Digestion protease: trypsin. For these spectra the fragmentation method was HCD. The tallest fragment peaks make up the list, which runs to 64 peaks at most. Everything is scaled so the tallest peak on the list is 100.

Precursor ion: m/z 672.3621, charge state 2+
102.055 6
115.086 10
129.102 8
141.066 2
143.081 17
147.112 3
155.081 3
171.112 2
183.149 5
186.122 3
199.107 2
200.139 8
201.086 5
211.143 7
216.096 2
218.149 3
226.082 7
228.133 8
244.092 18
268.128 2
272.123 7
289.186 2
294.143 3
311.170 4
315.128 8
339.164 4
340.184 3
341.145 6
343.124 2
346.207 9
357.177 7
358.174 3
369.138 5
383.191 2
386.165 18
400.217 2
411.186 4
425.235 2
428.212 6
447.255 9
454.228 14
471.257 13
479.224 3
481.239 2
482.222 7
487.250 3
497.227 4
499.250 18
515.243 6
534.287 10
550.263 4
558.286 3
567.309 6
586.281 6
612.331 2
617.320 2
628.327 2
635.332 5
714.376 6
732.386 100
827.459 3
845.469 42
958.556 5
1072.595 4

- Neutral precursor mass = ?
  Evaluating 2 × (m/z − 1.00728) gives 1342.710 Da.

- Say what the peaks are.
  y1 +K: 147.112
y2 +A: 218.149
y3 +A: 289.186
y4 +G: 346.207
y5 +T: 447.255
y6 +S: 534.287
y7 +T: 635.332
y8 +P: 732.386
y9 +I: 845.469
y10 +I: 958.556
y11 +N: 1072.595
b2 +AA: 143.081
b3 +E: 272.123
b4 +N: 386.165
b5 +I: 499.250
b6 +I: 612.331
y1-H2O: 129.102
y2-H2O: 200.139
y7-H2O: 617.320
y8-H2O: 714.376
y9-H2O: 827.459
y13-NH3(2+): 628.327
b4-NH3: 369.138
b5-H2O: 481.239
b5-NH3: 482.222
a2: 115.086
a5: 471.257
internal PT-CO: 171.112
internal IP-CO: 183.149
internal PT: 199.107
internal AE: 201.086
internal IP: 211.143
internal EN-CO: 216.096
internal EN-H2O: 226.082
internal NI: 228.133
internal EN: 244.092
internal AEN: 315.128
internal ENI-H2O: 339.164
internal ENI: 357.177
internal AENI: 428.212
internal PTSTGA: 515.243
E immonium: 102.055

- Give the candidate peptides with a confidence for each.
  AAENIIPTSTGAAK
Certainty: firm, 99%